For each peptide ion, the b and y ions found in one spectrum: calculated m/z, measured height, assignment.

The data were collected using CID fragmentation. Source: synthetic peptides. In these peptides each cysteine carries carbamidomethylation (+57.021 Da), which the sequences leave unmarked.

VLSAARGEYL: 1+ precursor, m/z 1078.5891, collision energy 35
371.2289, int 1 (b4);
424.2078, int 2 (y3);
442.2660, int 4 (b5);
598.3671, int 45 (b6);
637.3304, int 6 (y5);
655.3886, int 8 (b7);
708.3675, int 5 (y6);
779.4046, int 8 (y7);
784.4312, int 100 (b8);
866.4366, int 10 (y8);
947.4945, int 37 (b9);
979.5208, int 3 (y9)

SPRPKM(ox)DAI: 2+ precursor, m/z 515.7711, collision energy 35
185.0921, int 1 (b2);
203.1390, int 2 (y2);
341.1932, int 21 (b3);
357.1918, int 2 (b6^2);
414.7053, int 26 (b7^2);
423.7287, int 4 (y7^2);
438.2459, int 2 (b4);
450.2238, int 100 (b8^2);
465.2014, int 2 (y4);
472.2551, int 4 (y8^2);
566.3409, int 12 (b5);
690.3491, int 8 (y6);
713.3763, int 5 (b6);
828.4033, int 4 (b7);
846.4502, int 1 (y7)

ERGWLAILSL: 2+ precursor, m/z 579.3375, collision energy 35
219.1339, int 36 (y2);
286.1510, int 1 (b2);
332.2180, int 31 (y3);
413.7321, int 11 (b7^2);
445.3021, int 16 (y4);
470.2742, int 46 (b8^2);
513.7902, int 85 (b9^2);
514.8162, int 39 (y9^2);
516.3392, int 10 (y5);
529.2518, int 8 (b4);
629.4232, int 4 (y6);
642.3358, int 14 (b5);
713.3729, int 28 (b6);
826.4570, int 100 (b7);
872.5240, int 2 (y8);
939.5411, int 95 (b8);
1026.5731, int 7 (b9)